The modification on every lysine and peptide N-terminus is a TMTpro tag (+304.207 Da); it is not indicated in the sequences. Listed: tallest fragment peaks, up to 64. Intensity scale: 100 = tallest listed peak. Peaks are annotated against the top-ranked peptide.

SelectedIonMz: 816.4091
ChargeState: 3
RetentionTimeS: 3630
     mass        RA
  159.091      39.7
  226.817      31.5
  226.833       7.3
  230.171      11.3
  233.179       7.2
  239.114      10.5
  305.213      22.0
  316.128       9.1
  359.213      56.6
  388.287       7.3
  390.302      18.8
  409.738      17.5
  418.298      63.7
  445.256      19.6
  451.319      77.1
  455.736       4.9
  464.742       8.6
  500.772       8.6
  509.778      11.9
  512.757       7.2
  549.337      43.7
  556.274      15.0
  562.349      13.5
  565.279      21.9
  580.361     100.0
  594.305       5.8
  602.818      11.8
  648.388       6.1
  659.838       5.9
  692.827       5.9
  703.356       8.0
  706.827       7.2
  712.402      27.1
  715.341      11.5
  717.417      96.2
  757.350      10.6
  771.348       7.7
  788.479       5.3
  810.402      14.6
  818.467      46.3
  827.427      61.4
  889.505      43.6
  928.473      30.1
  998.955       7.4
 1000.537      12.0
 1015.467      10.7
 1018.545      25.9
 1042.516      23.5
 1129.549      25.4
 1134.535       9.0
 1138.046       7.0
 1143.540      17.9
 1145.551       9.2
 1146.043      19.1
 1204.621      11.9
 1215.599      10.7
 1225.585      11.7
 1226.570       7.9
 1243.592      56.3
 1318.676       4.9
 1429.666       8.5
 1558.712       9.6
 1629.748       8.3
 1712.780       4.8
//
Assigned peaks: 451.319 (y1 +K) | 580.361 (y2 +E) | 717.417 (y3 +H) | 359.213 (y3 2+) | 818.467 (y4 +T) | 409.738 (y4 2+) | 889.505 (y5 +A) | 445.256 (y5 2+) | 1018.545 (y6 +E) | 509.778 (y6 2+) | 1204.621 (y7 +W) | 602.818 (y7 2+) | 1318.676 (y8 +N) | 659.838 (y8 2+) | 703.356 (y9 2+ +S) | 1015.467 (y14 2+) | 418.298 (b1 +I) | 549.337 (b2 +M) | 712.402 (b3 +Y) | 827.427 (b4 +D) | 928.473 (b5 +T) | 1042.516 (b6 +N) | 1129.549 (b7 +S) | 1243.592 (b8 +N) | 1429.666 (b9 +W) | 1558.712 (b10 +E) | 1629.748 (b11 +A) | 998.955 (b14 2+ +THE) | 562.349 (y2-H2O) | 1000.537 (y6-H2O) | 500.772 (y6-H2O 2+) | 594.305 (y7-NH3 2+) | 1225.585 (b8-H2O) | 1226.570 (b8-NH3) | 1712.780 (b12-H2O) | 390.302 (a1) | 1215.599 (a8) | 810.402 (parent-H2O 3+) | 239.114 (internal TH) | 316.128 (internal WE) | 159.091 (Imm-W) | 305.213 (cleaved tag)
Peptide candidates:
#1 IMYDTNSNWEATHEK 0.99
Modifications: only the fixed ones
Elemental formula: C95[13C]14H165N23[15N]4O34S
Theoretical neutral mass: 2446.2084 Da
Precursor error: -1.2 ppm
Backbone bonds with an ion: 14 of 14
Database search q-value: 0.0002
Taxon: Bdellovibrio bacteriovorus
Precursor neutral mass: 2446.205 Da

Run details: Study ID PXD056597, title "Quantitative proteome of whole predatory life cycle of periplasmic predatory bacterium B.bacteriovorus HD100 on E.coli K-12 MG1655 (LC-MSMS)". The sample is from Bdellovibrio bacteriovorus HD100. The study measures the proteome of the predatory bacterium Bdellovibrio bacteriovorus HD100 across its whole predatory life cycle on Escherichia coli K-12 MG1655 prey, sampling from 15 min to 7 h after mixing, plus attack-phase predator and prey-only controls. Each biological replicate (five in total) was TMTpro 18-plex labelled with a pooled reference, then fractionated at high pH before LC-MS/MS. Sample conditions: strain: HD100 and K-12 MG1655; material: cell pellet; genotype: wild type; medium: Ca/HEPES buffer. The proteins underwent trypsin digestion. Data were collected on Orbitrap Fusion Lumos.